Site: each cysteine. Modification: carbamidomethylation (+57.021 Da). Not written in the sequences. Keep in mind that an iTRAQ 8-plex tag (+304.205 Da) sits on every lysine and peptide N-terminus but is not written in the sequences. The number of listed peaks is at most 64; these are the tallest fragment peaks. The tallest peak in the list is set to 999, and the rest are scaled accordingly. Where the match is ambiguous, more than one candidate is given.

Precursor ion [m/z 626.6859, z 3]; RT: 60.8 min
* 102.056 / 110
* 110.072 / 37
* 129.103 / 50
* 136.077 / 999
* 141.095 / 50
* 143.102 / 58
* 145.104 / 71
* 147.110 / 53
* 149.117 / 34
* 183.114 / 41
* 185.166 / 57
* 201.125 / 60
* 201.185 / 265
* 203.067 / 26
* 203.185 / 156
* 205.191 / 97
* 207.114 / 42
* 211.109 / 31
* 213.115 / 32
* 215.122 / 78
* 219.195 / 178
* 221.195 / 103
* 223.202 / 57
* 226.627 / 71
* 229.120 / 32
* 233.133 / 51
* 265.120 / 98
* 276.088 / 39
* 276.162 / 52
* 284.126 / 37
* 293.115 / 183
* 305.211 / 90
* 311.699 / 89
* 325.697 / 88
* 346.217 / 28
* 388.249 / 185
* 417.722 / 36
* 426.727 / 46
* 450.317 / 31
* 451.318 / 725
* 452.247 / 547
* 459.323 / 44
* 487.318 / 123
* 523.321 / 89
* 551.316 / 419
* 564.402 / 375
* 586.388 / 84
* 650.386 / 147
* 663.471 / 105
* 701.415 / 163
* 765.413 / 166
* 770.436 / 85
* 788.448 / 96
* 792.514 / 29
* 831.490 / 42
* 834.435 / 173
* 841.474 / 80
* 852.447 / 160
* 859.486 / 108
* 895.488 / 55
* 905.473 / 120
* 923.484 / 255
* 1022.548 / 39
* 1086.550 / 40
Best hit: M[+15.9949]VVDSAYEVIK
How sure: confident
PTMs: oxidation on M1 | Molecular formula: C70[13C]14H140N18[15N]2O25S | Mass error: -3.8 ppm | Observed mass: 1877.036 Da | Order not shown by the fragments: none
Ions assigned: 102.056 -> E immonium | 136.077 -> Y immonium | 201.125 -> internal EV-CO | 203.067 -> internal DS | 211.109 -> internal EV-H2O | 229.120 -> internal EV | 265.120 -> internal YE-CO | 293.115 -> internal YE | 305.211 -> intact tag | 388.249 -> y4-NH3++ | 451.318 -> y1+ | 452.247 -> b1+ | 487.318 -> b2-CH4SO+ | 523.321 -> a2+ | 551.316 -> b2+ | 564.402 -> y2+ | 586.388 -> b3-CH4SO+ | 650.386 -> b3+ | 663.471 -> y3+ | 701.415 -> b4-CH4SO+ | 765.413 -> b4+ | 788.448 -> b5-CH4SO+ | 792.514 -> y4+ | 834.435 -> b5-H2O+ | 852.447 -> b5+ | 859.486 -> b6-CH4SO+ | 895.488 -> a6+ | 905.473 -> b6-H2O+ | 923.484 -> b6+ | 1022.548 -> b7-CH4SO+ | 1086.550 -> b7+

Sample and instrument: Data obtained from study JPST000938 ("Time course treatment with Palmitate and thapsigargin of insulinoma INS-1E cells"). Source species: Rattus rattus. Recorded for this sample: material: INS-1E insulinoma cells; strain: INS-1E. Digestion protease: trypsin. Data were collected with HCD fragmentation on LTQ Orbitrap Velos.